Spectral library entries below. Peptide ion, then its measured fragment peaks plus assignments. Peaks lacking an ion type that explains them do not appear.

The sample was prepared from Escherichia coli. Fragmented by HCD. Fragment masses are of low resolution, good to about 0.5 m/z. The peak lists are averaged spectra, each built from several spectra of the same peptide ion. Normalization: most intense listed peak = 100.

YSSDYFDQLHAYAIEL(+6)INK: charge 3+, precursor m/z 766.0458
[
223.09 ... 100 (a2)
233.16 ... 21 (b2-H2O)
251.09 ... 35 (b2)
320.25 ... 35 (b3-H2O)
453.25 ... 14 (b4)
493.35 ... 17 (y4)
589.36 ... 29 (y10++)
709.84 ... 20 (y12++)
735.41 ... 20 (y6)
760.17 ... 15 (precursor-H2O+++)
806.60 ... 16 (y7)
841.18 ... 55 (y14++)
922.74 ... 58 (y15++)
969.55 ... 23 (y8)
988.33 ... 17 (b8-H2O)
1023.45 ... 44 (y17++)
1040.50 ... 52 (y9)
1041.54 ... 26 (y9 M+1)
1067.23 ... 53 (y18++)
1177.69 ... 40 (y10)
1178.71 ... 25 (y10 M+1)
1290.66 ... 14 (y11)
]
Chance of being right: 99%

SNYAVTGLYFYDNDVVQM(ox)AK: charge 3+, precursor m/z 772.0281
[
202.07 ... 69 (b2)
365.13 ... 100 (y3 or b3)
436.18 ... 23 (b4)
592.40 ... 77 (y5)
636.39 ... 26 (b6)
676.38 ... 23 (b7-NH3)
691.29 ... 35 (y6)
693.37 ... 31 (b7)
806.33 ... 51 (y7 or b8)
920.51 ... 46 (y8)
1035.41 ... 30 (y9)
1198.67 ... 49 (y10)
1345.75 ... 35 (y11)
1346.57 ... 29 (y11 M+1)
]
Chance of being right: 99%

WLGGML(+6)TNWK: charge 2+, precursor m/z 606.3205
[
272.16 ... 64 (a2)
300.28 ... 10 (b2)
339.24 ... 8 (b3-H2O)
357.25 ... 2 (b3)
447.30 ... 2 (y3)
667.46 ... 9 (y5)
668.47 ... 3 (y5 M+1)
798.50 ... 2 (y6)
855.49 ... 10 (y7)
856.44 ... 3 (y7 M+1)
894.47 ... 2 (y8-H2O)
895.50 ... 6 (y8-NH3)
912.53 ... 100 (y8)
913.55 ... 27 (y8 M+1)
1008.56 ... 3 (y9-NH3)
1025.61 ... 26 (y9)
1026.60 ... 12 (y9 M+1)
]
Chance of being right: 99%